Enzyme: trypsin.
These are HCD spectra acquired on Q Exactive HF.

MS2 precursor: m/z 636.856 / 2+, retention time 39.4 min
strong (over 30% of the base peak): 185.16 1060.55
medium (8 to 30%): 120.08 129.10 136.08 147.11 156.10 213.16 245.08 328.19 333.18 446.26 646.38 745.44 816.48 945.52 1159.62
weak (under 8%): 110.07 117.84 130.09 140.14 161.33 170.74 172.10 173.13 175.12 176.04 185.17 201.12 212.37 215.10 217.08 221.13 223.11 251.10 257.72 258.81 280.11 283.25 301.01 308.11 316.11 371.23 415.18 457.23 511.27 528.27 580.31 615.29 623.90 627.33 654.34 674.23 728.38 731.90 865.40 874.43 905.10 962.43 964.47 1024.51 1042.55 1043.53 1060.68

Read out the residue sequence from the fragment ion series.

Converting the precursor at m/z 636.856 (2+) to neutral mass gives 1271.697 Da.

The y series is read from the C-terminus and starts from water plus a proton (19.018):
y1 147.11: +128.09 = K
y 333.18: +186.07 = possibly W, or A + D, or E + G
y 446.26: +113.08 = L/I
y 646.38: +200.12 = possibly L/I + S, or T + V
y 745.44: +99.06 = V
y 816.48: +71.04 = A
y 945.52: +129.04 = E
y 1060.55: +115.03 = D
y 1159.62: +99.07 = V
Step from the last y ion to MH+: 113.08 = L/I

In the b series, reading runs from the N-terminus and begins at a proton (1.007):
b2 213.16: +212.15 = possibly L/I + V
b3 328.19: +115.03 = D
b4 457.23: +129.04 = E
b5 528.27: +71.04 = A
b6 627.33: +99.06 = V

That gives LVDEAV<gap 200.12>L<gap 186.07>K; these steps do not settle the rest. Any L could be I.

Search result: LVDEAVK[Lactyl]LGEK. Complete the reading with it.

- K[Lactyl]: calculated 200.116, observed 200.12
- GE: calculated 186.064, observed 186.07
Peptide mass: 1271.697 Da (calculated).

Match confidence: probable, 90%
Ions assigned:
- 129.10: y1-H2O
- 130.09: y1-NH3
- 147.11: y1
- 185.16: a2
- 213.16: b2
- 215.10: internal-VD
- 217.08: internal-DE-CO
- 245.08: internal-DE
- 316.11: internal-DEA
- 328.19: b3
- 333.18: y3
- 371.23: internal-AVK[Lactyl]
- 415.18: internal-VDEA
- 446.26: y4
- 457.23: b4
- 528.27: b5
- 580.31: y10++
- 627.33: b6
- 646.38: y5
- 745.44: y6
- 816.48: y7
- 945.52: y8
- 1042.55: y9-H2O
- 1043.53: y9-NH3
- 1060.55: y9
- 1159.62: y10